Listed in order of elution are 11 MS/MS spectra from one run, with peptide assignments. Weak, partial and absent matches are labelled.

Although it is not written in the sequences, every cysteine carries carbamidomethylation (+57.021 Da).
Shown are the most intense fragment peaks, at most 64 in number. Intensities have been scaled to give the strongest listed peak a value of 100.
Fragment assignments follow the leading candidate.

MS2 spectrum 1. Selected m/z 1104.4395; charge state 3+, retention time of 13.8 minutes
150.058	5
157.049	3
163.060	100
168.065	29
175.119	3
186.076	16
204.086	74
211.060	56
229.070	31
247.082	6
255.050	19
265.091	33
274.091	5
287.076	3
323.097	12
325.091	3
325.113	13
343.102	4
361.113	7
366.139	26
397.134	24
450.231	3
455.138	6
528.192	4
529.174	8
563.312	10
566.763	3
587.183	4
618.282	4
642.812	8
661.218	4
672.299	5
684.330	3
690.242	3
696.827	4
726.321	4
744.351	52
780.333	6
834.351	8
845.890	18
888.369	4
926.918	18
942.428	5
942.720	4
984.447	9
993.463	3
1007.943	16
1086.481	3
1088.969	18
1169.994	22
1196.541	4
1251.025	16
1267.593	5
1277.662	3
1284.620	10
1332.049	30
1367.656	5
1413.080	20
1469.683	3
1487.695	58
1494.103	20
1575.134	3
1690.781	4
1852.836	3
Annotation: 175.12: y1; 450.23: y4; 563.31: y5; 993.46: y9; 168.07: ox HexNAc-2H2O; 186.08: ox HexNAc-H2O; 204.09: ox HexNAc; 366.14: ox HexHexNAc; 528.19: ox Hex2HexNAc; 618.28: Y3 3+; 642.81: Y0 2+; 672.30: Y4 3+; 726.32: Y5 3+; 744.35: Y1 2+; 845.89: Y2 2+; 926.92: Y3 2+; 1007.94: Y4 2+; 1088.97: Y5 2+; 1284.62: Y0; 1487.70: Y1; 1690.78: Y2; 1852.84: Y3
Peptide candidates: {"YKNNSDISSTR with an N-glycan of about 2027 Da, composition not settled": "90%"}

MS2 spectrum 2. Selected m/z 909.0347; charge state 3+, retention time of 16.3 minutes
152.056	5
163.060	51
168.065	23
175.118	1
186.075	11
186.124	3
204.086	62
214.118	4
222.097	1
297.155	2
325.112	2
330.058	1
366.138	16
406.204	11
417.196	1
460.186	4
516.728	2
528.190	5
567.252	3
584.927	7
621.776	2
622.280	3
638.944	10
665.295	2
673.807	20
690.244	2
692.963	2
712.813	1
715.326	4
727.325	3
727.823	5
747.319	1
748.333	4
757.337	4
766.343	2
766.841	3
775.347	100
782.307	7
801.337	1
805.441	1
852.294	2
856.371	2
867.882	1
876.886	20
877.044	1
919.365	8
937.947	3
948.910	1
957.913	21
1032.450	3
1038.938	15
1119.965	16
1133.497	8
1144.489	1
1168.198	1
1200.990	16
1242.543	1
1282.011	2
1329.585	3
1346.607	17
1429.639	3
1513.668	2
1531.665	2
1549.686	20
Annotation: 175.12: y1; 406.20: y4; 622.28: y6; 782.31: y7; 919.37: y8; 460.19: y8 2+; 1032.45: y9; 516.73: y9 2+; 1133.50: y10; 567.25: y10 2+; 214.12: b2; 297.16: b3-H2O; 186.12: a2; 168.07: ox HexNAc-2H2O; 186.08: ox HexNAc-H2O; 204.09: ox HexNAc; 366.14: ox HexHexNAc; 528.19: ox Hex2HexNAc; 584.93: Y2 3+; 638.94: Y3 3+; 673.81: Y0 2+; 692.96: Y4 3+; 775.35: Y1 2+; 876.89: Y2 2+; 957.91: Y3 2+; 1038.94: Y4 2+; 1119.97: Y5 2+; 1346.61: Y0; 1549.69: Y1
Peptide candidates: {"N[Glycan:HexNAc2Hex6]VTLHCTDGSSR": "90%"}
Mods: an N-glycan of composition HexNAc2Hex6 on N1
Precursor error: +0.8 ppm
Matched intensity: 75%
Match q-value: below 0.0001

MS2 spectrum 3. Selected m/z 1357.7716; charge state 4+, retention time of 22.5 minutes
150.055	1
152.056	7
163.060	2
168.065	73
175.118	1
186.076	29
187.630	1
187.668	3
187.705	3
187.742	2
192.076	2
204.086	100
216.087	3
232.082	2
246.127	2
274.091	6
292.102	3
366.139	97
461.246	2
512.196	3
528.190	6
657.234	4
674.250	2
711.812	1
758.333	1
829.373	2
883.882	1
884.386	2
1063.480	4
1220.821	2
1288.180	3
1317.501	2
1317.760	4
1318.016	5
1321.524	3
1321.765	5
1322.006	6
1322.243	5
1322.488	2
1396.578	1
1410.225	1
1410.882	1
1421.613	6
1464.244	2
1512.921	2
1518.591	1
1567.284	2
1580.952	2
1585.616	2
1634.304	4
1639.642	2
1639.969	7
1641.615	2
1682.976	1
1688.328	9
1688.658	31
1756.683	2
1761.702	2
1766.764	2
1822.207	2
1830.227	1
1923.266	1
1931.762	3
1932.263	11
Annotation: 175.12: y1; 461.25: y4; 758.33: y6; 829.37: y7; 1063.48: y9; 1421.61: y12; 1766.76: y15; 883.88: y15 2+; 1641.62: b28-H2O 2+; 246.13: a2; 168.07: ox HexNAc-2H2O; 186.08: ox HexNAc-H2O; 204.09: ox HexNAc; 366.14: ox HexHexNAc; 512.20: ox HexHexNAcFuc; 528.19: ox Hex2HexNAc; 1288.18: Y1 3+; 1830.23: Y0 2+; 1931.76: Y1 2+; 884.39: y15 2+ isotope; 1932.26: Y1 2+ isotope
Peptide candidates: {"CINGTCYCEEGFTGEDCGKPTCPHACHTQGR with an N-glycan of about 1769 Da, composition not settled": "90%"}

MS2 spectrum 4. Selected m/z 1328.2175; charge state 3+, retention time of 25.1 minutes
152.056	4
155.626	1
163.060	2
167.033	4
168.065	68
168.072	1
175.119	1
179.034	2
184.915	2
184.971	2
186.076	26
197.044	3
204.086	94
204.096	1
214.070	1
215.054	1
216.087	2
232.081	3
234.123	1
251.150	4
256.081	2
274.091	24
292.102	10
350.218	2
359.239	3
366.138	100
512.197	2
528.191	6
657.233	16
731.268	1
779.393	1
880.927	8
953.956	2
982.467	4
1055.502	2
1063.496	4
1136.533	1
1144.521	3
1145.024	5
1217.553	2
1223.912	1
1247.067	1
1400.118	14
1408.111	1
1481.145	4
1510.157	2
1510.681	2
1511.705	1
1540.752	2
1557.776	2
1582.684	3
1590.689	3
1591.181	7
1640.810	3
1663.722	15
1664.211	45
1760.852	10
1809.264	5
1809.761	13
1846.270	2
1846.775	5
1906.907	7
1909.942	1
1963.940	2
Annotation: 175.12: y1; 359.24: y3; 251.15: b2; 350.22: b3; 168.07: ox HexNAc-2H2O; 186.08: ox HexNAc-H2O; 204.09: ox HexNAc; 274.09: ox NeuAc-H2O; 292.10: ox NeuAc; 366.14: ox HexHexNAc; 512.20: ox HexHexNAcFuc; 528.19: ox Hex2HexNAc; 657.23: ox HexHexNAcNeuAc; 779.39: Y0 2+; 880.93: Y1 2+; 953.96: Y1+Fuc 2+; 982.47: Y2 2+; 1055.50: Y2+Fuc 2+; 1063.50: Y3 2+; 1144.52: Y4 2+; 1557.78: Y0; 1760.85: Y1; 1906.91: Y1+Fuc; 1963.94: Y2; 1145.02: Y4 2+ isotope
Peptide candidates: {"LHVGNYN[Glycan:HexNAc5Hex6Fuc1NeuAc1]GTAGDALR": "90%"}
Mods: an N-glycan of composition HexNAc5Hex6Fuc1NeuAc1 on N7
Precursor error: -1.5 ppm
Matched intensity: 71%
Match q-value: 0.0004

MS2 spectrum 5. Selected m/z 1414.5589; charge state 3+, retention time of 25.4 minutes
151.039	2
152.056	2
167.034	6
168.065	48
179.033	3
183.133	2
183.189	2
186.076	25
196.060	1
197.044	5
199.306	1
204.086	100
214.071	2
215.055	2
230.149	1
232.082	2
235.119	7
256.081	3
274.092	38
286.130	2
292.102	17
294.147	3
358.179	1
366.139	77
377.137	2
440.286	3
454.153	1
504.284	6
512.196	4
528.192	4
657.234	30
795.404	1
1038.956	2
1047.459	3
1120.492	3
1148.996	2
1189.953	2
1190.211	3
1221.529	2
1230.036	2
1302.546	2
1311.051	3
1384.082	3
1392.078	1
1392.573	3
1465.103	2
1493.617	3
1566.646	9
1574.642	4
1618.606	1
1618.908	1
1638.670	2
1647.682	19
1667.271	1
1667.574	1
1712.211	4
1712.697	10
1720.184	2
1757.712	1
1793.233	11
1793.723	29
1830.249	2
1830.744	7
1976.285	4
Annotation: 294.15: y2; 504.28: y4; 795.40: y6; 235.12: b2; 230.15: y2-CH4SO; 440.29: y4-CH4SO; 377.14: b3-H2O; 168.07: ox HexNAc-2H2O; 186.08: ox HexNAc-H2O; 204.09: ox HexNAc; 274.09: ox NeuAc-H2O; 292.10: ox NeuAc; 366.14: ox HexHexNAc; 512.20: ox HexHexNAcFuc; 528.19: ox Hex2HexNAc; 657.23: ox HexHexNAcNeuAc; 1047.46: Y1 2+; 1120.49: Y1+Fuc 2+; 1149.00: Y2 2+; 1230.04: Y3 2+; 1311.05: Y4 2+; 1392.08: Y5 2+; 358.18: int. PLM[Oxidation]; 1392.57: Y5 2+ isotope
Peptide candidates: {"HPCN[Glycan:HexNAc4Hex5Fuc1NeuAc2]ITEEDYQPLM[Oxidation]K": "90%"}
Mods: an N-glycan of composition HexNAc4Hex5Fuc1NeuAc2 on N4 and oxidation on M14
Precursor error: -1.0 ppm
Matched intensity: 71%
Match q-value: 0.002

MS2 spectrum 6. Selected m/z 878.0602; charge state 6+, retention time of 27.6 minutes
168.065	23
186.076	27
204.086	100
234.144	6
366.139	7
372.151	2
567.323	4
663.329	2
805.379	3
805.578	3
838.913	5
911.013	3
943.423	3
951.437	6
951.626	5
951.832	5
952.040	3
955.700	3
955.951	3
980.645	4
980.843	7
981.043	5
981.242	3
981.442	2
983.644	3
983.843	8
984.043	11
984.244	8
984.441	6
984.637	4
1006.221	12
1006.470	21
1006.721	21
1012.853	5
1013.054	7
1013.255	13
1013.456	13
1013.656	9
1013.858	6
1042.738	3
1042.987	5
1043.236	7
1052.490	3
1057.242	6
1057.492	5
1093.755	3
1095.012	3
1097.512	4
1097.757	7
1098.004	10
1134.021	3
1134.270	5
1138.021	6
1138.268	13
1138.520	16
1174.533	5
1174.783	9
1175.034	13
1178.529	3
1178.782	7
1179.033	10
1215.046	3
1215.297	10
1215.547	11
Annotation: nothing assigned
Peptide candidates: no confident match

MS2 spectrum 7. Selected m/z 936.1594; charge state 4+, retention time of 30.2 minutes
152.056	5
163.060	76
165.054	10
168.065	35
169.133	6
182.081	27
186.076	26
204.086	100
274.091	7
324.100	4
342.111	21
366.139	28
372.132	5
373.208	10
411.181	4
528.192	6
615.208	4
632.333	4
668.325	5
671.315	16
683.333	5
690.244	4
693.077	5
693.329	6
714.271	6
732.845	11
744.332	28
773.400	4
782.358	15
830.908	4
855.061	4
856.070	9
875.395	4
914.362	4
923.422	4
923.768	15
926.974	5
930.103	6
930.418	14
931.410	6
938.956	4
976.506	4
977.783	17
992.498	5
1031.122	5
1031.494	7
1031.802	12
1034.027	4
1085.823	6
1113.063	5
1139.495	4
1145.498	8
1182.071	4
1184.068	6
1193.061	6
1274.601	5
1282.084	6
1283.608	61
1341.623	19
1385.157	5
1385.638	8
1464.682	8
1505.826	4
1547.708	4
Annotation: 182.08: y1; 342.11: y2; 615.21: y5; 714.27: y6; 914.36: y8; 324.10: y2-H2O; 168.07: ox HexNAc-2H2O; 186.08: ox HexNAc-H2O; 204.09: ox HexNAc; 366.14: ox HexHexNAc; 528.19: ox Hex2HexNAc; 693.08: Y2 4+; 856.07: Y1 3+; 923.77: Y2 3+; 977.78: Y3 3+; 1031.80: Y4 3+; 1085.82: Y5 3+; 1182.07: Y0 2+; 1283.61: Y1 2+; 1385.16: Y2 2+; 693.33: Y2 4+ isotope
Peptide candidates: {"LAGKPTHVN[Glycan:HexNAc2Hex6]VSVVM[Oxidation]AEVDGTCY": "90%"}
Mods: an N-glycan of composition HexNAc2Hex6 on N9 and oxidation on M14
Precursor error: +0.8 ppm
Matched intensity: 51%
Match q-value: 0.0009

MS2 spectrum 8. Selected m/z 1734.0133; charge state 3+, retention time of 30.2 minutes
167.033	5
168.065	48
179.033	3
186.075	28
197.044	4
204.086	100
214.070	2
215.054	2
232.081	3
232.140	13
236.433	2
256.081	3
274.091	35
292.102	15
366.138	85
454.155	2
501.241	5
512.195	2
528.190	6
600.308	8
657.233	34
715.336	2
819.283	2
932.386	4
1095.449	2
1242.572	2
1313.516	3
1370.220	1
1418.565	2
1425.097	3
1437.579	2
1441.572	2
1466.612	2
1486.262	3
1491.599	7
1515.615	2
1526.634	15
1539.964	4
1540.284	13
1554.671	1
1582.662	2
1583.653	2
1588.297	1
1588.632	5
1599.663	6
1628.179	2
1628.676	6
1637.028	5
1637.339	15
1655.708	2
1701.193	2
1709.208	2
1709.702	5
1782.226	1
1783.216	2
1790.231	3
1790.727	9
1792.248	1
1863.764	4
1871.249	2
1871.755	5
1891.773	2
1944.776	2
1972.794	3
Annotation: 232.14: y2; 501.24: y5; 600.31: y6; 715.34: y7; 932.39: y9; 1095.45: y10; 1313.52: y12; 1441.57: y13; 1554.67: y14; 1655.71: y15; 168.07: ox HexNAc-2H2O; 186.08: ox HexNAc-H2O; 204.09: ox HexNAc; 274.09: ox NeuAc-H2O; 292.10: ox NeuAc; 366.14: ox HexHexNAc; 512.20: ox HexHexNAcFuc; 528.19: ox Hex2HexNAc; 657.23: ox HexHexNAcNeuAc; 1425.10: Y0 2+; 1526.63: Y1 2+; 1599.66: Y1+Fuc 2+; 1628.18: Y2 2+; 1701.19: Y2+Fuc 2+; 1709.21: Y3 2+; 1790.23: Y4 2+; 1871.25: Y5 2+; 1628.68: Y2 2+ isotope; 1709.70: Y3 2+ isotope; 1790.73: Y4 2+ isotope; 1871.76: Y5 2+ isotope
Peptide candidates: {"GYYN[Glycan:HexNAc4Hex5Fuc1NeuAc2]QSEAGSHTLQSMYGCDVGPDGR": "90%"}
Mods: an N-glycan of composition HexNAc4Hex5Fuc1NeuAc2 on N4
Precursor error: +1.2 ppm
Matched intensity: 81%
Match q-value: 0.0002

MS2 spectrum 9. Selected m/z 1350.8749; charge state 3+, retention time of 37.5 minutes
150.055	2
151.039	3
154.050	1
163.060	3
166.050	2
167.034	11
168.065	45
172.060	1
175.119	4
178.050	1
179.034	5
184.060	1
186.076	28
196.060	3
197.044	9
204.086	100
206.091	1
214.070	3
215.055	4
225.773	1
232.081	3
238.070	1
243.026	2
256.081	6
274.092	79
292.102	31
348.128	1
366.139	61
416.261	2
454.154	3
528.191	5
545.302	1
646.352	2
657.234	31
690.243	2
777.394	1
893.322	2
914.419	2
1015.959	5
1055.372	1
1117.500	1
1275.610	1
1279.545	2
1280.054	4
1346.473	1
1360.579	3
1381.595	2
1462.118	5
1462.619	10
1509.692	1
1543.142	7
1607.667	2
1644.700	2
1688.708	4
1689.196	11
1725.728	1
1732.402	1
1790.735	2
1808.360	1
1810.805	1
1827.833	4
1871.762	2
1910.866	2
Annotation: 175.12: y1; 416.26: y3; 545.30: y4; 646.35: y5; 777.39: y6; 168.07: ox HexNAc-2H2O; 186.08: ox HexNAc-H2O; 204.09: ox HexNAc; 366.14: ox HexHexNAc; 528.19: ox Hex2HexNAc; 914.42: Y0 2+; 1015.96: Y1 2+; 1117.50: Y2 2+; 1279.55: Y4 2+; 1360.58: Y5 2+; 1827.83: Y0; 1280.05: Y4 2+ isotope
Peptide candidates: {"GTFTDCALANMTEQIR plus an N-glycan near 2223 Da; its composition is open": "90%"}

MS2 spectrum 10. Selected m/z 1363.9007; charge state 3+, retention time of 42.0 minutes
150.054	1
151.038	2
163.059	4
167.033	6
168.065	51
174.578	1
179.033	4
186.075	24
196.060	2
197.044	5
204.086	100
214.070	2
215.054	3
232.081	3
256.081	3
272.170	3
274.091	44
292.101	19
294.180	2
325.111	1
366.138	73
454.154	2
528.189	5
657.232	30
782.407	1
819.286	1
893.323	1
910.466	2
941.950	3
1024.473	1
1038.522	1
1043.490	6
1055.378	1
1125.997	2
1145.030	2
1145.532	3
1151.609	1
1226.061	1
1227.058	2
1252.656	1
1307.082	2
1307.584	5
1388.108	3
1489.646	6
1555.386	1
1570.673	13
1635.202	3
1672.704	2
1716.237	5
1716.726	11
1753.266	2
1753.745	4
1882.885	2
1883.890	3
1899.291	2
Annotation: 294.18: y2; 782.41: y6; 910.47: y7; 1038.52: y8; 1151.61: y9; 1252.66: y10; 168.07: ox HexNAc-2H2O; 186.08: ox HexNAc-H2O; 204.09: ox HexNAc; 274.09: ox NeuAc-H2O; 292.10: ox NeuAc; 366.14: ox HexHexNAc; 528.19: ox Hex2HexNAc; 657.23: ox HexHexNAcNeuAc; 941.95: Y0 2+; 1043.49: Y1 2+; 1145.03: Y2 2+; 1226.06: Y3 2+; 1307.08: Y4 2+; 1388.11: Y5 2+; 1882.89: Y0; 1145.53: Y2 2+ isotope; 1307.58: Y4 2+ isotope; 1883.89: Y0 isotope
Peptide candidates: {"LGACN[Glycan:HexNAc4Hex5NeuAc2]DTLQQLM[Oxidation]EVFK selected as M+2": "90%"}
Mods: an N-glycan of composition HexNAc4Hex5NeuAc2 on N5 and oxidation on M12
Matched intensity: 79%
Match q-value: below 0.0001

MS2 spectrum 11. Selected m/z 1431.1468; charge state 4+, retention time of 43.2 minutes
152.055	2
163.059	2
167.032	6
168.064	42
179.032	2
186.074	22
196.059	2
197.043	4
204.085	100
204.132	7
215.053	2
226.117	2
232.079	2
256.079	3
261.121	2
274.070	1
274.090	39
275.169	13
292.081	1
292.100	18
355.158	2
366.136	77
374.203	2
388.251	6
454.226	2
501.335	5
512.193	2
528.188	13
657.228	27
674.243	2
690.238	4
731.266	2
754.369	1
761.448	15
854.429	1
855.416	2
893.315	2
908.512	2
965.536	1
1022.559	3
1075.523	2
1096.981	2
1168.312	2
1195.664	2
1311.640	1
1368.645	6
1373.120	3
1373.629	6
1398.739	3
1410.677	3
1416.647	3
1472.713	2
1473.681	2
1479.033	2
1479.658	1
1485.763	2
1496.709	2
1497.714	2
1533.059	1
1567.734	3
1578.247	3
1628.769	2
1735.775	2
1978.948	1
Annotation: nothing assigned
Peptide candidates: unknown

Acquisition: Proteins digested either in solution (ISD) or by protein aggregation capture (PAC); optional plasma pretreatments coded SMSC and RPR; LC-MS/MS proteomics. Peptides were produced with trypsin as the protease. Frag. method: HCD.